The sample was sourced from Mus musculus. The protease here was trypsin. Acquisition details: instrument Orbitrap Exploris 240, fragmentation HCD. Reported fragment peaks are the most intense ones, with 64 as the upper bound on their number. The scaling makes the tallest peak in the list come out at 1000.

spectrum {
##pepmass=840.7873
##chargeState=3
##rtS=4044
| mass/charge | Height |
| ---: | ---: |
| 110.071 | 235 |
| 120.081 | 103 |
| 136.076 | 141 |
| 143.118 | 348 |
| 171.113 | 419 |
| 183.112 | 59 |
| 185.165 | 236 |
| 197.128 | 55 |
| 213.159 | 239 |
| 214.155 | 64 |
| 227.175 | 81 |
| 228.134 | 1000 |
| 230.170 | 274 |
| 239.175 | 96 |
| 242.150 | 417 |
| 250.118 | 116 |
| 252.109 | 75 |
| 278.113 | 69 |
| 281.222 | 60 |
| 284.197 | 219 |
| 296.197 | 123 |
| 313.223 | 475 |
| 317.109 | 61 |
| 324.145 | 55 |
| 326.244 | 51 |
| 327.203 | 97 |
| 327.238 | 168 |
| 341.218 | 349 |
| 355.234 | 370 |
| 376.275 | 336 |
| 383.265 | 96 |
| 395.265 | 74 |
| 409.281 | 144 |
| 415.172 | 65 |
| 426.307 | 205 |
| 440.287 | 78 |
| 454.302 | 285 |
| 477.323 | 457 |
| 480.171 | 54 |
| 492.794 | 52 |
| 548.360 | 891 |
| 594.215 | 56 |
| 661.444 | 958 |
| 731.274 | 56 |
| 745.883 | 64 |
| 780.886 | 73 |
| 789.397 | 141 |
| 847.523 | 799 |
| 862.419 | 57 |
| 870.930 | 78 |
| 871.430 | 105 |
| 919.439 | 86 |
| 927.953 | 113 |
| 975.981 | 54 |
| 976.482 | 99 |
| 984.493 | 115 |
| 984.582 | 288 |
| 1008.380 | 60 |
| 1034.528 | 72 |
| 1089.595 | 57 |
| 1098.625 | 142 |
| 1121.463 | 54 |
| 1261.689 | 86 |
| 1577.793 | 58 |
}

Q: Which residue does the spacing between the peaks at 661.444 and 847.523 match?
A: Taking the difference yields 186.079, in agreement with tryptophan (W), residue mass 186.079.

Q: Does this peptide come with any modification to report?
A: Yes; a TMT 6/10/11-plex tag on K20.

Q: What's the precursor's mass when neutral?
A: Taking the proton mass 1.00728 off the m/z and then multiplying by 3 gives 2519.340 Da.

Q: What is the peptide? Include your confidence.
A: VAGLLVLNYSNDYNHWLATK[+229.1629]
Reliability: 99%

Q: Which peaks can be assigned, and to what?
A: imm H = 110.071, imm Y = 136.076, a2 = 143.118, b2 = 171.113, int. LV-CO = 185.165, int. LV = 213.159, int. LL = 227.175, b3 = 228.134, intact tag = 230.170, int. AGL = 242.150, int. NY-CO = 250.118, int. NH = 252.109, int. NY = 278.113, int. GLL = 284.197, a4 = 313.223, int. SND = 317.109, int. HW = 324.145, int. LLV = 326.244, int. VLN = 327.203, b4 = 341.218, int. AGLL = 355.234, y1 = 376.275, int. GLLV = 383.265, int. YNH = 415.172, a5 = 426.307, int. LVLN = 440.287, b5 = 454.302, y2 = 477.323, int. YSND = 480.171, y6^2 = 492.794, y3 = 548.360, y4 = 661.444, y10^2 = 745.883, y11-NH3^2 = 780.886, y11^2 = 789.397, y5 = 847.523, y12-NH3^2 = 862.419, y12^2 = 870.930, y12^2 isotope = 871.430, y13-NH3^2 = 919.439, y13^2 = 927.953, y14-NH3^2 = 975.981, y14-NH3^2 isotope = 976.482, y14^2 = 984.493, y6 = 984.582, y7 = 1098.625, y8 = 1261.689, y11 = 1577.793

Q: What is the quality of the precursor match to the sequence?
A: From the calculated m/z, 840.7865, an error of +1.0 ppm follows.

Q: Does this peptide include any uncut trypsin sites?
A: The peptide contains none.

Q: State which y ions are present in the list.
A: y1, y2, y3, y4, y5, y6, y7, y8, y10, y11, y12, y13 and y14.

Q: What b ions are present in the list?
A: b2, b3, b4 and b5.